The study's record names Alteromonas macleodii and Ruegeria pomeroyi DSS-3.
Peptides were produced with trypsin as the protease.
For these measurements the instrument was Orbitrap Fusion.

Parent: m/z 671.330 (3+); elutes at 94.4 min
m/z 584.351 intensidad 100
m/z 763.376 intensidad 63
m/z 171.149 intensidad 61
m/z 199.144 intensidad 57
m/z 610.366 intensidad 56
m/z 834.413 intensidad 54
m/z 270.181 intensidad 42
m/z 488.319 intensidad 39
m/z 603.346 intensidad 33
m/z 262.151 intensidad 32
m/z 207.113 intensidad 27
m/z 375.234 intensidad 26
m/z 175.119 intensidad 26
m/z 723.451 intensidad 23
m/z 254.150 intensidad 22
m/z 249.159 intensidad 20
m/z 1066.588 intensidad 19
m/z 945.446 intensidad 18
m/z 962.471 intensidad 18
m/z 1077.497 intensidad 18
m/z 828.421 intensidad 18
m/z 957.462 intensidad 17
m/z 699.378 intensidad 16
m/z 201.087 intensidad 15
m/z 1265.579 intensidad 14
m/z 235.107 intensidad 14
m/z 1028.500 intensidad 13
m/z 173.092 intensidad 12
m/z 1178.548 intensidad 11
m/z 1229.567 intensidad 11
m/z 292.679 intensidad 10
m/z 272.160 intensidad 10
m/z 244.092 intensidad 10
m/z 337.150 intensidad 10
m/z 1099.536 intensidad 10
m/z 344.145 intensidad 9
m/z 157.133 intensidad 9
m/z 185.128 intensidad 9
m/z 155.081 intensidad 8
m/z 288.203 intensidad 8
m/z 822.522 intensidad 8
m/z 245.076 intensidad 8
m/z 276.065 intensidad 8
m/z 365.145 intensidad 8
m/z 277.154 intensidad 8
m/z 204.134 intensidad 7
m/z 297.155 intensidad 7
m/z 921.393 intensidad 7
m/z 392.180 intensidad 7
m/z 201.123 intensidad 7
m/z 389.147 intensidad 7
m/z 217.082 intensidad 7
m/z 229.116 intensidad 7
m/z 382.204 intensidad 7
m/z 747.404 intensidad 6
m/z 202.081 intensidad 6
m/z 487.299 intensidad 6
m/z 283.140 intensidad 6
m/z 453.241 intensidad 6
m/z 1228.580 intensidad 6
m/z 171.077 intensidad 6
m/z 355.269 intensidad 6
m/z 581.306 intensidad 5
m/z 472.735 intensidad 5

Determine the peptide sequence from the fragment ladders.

The neutral mass calculated from the precursor m/z 671.330 and charge 3+ is 2010.968 Da.

We read the y series from the C-terminus, starting from water plus a proton (19.018):
y1 175.119: +156.101 = R
y2 262.151: +87.032 = S
y3 375.234: +113.083 = L/I
y4 488.319: +113.085 = L/I
y5 603.346: +115.027 = D
y6 763.376: +160.030 = C(+57.02)
y7 834.413: +71.037 = A
y8 962.471: +128.058 = Q
y9 1077.497: +115.026 = D
y11 1265.579: +188.082 = a mass that would fit S + T
Remainder from the last y ion to MH+: 746.40 = an unassigned stretch

The b series is read from the N-terminus and starts from a proton (1.007):
b2 199.144: +198.137 = possibly V + V
b3 270.181: +71.037 = A
b? 747.404: +477.223 = an unassigned stretch

Together the steps give (198.137 Da)A(477.223 Da)(188.082 Da)DQAC[Carbamidomethyl]DLLSR, with each open stretch written as its mass. L = Leu or Ile.

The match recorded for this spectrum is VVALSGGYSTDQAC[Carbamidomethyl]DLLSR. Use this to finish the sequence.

198.137 Da is VV, whose residues add up to 198.137.
477.223 Da is LSGGY, whose residues add up to 477.222.
188.082 Da is ST, whose residues add up to 188.080.
The peptide's calculated mass is 2010.968 Da.

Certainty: 99%
Ion assignments:
763.376	y6+
171.149	a2+
199.144	b2+
834.413	y7+
270.181	b3+
488.319	y4+
603.346	y5+
262.151	y2+
375.234	y3+
175.119	y1+
945.446	y8-NH3+
962.471	y8+
1077.497	y9+
1265.579	y11+
244.092	int(DQ)
157.133	int(AL-CO)
185.128	int(AL)
276.065	int(C[Carbamidomethyl]D)
365.145	int(SGGY)
201.123	int(LS)
389.147	int(C[Carbamidomethyl]DL)
217.082	int(TD)
229.116	int(DL)
747.404	b8+
202.081	int(SGG)
472.735	y8-H2O++
Likely co-fragmented peptide: ATVAGAGALAEAAEEDPAQLR/3 at m/z 671.01, with b2+ 173.092, b3+ 272.160, y2+ 288.203, y4+ 487.299, y5+ 584.351, y6+ 699.378, y7+ 828.421, y8+ 957.462, y9+ 1028.500, y10+ 1099.536, y11+ 1228.580